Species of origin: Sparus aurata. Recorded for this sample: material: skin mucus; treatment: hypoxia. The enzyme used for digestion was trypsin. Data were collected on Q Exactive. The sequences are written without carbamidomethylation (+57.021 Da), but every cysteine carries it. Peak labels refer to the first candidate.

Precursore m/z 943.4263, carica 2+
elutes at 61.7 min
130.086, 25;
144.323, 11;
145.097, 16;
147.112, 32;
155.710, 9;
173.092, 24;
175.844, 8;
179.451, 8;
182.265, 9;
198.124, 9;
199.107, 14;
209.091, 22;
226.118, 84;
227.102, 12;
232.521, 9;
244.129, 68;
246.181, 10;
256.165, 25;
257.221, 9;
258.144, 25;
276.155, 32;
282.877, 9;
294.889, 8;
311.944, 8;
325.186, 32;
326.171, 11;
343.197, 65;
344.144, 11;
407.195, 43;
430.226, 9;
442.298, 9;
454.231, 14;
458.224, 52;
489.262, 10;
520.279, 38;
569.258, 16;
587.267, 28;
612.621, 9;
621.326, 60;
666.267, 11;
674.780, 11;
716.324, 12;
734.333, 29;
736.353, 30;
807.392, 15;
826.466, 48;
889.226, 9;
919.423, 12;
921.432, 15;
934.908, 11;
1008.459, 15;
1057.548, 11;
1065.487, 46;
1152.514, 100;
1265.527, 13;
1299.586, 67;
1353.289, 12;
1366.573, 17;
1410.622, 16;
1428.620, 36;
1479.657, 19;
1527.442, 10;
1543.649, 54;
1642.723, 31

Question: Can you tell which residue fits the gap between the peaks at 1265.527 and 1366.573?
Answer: Gap: 101.046 | Match: threonine (T) | Residue mass: 101.048

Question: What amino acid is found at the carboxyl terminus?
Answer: Lysine [K].

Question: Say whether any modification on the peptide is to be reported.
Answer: No, nothing to report.

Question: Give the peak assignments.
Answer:
mz,ion
147.11,y1
276.16,y2
407.20,y3
520.28,y4
621.33,y5
736.35,y6
807.39,y7
921.43,y8
1008.46,y9
1065.49,y10
1152.51,y11
1299.59,y12
1428.62,y13
1543.65,y14
1642.72,y15
244.13,b2
343.20,b3
458.22,b4
587.27,b5
734.33,b6
1265.53,b12
1366.57,b13
1479.66,b14
130.09,y1-NH3
258.14,y2-H2O
1410.62,y13-H2O
226.12,b2-H2O
227.10,b2-NH3
325.19,b3-H2O
326.17,b3-NH3
569.26,b5-H2O
716.32,b6-H2O
674.78,b13-H2O++
430.23,a4
934.91,prec-NH3++
344.14,int VDE

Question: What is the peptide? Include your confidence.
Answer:
* DKVDEFSGSNADTLMEK [0.99]